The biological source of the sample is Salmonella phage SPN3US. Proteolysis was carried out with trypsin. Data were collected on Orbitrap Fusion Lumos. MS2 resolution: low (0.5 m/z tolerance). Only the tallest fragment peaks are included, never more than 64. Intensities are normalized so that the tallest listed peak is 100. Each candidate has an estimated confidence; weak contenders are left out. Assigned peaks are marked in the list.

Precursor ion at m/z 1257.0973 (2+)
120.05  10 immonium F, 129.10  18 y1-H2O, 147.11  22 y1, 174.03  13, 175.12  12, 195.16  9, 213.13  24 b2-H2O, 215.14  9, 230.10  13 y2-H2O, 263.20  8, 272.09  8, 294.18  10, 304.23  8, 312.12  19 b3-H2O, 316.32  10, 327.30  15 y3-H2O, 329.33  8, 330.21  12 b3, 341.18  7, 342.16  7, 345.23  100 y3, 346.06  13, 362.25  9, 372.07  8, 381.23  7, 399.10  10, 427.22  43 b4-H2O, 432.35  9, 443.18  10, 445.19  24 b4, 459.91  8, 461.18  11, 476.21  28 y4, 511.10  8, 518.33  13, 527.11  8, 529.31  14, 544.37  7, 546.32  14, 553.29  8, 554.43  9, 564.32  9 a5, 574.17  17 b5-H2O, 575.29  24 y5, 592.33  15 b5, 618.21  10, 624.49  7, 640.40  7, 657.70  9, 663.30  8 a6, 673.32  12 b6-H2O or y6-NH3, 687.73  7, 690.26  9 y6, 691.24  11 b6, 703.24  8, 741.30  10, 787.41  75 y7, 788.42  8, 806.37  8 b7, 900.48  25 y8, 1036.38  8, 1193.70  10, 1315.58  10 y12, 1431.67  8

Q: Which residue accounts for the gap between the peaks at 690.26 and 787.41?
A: The gap equals 97.15 and corresponds to proline (P), which has a residue mass of 97.05.

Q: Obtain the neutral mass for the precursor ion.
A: That works out to 2512.180 Da: (m/z − 1.00728) × 2.

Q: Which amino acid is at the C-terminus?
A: K, that is, lysine.

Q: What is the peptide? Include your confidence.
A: ETVDFVDNYDGTEKIPDVMPTK
ID confidence: confident, 99%
Alternatives: none close

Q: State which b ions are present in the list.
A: b3, b4, b5, b6 and b7.

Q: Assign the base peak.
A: The ion observed at m/z 345.23 is y3. It represents the last 3 residues (PTK), charge 1+.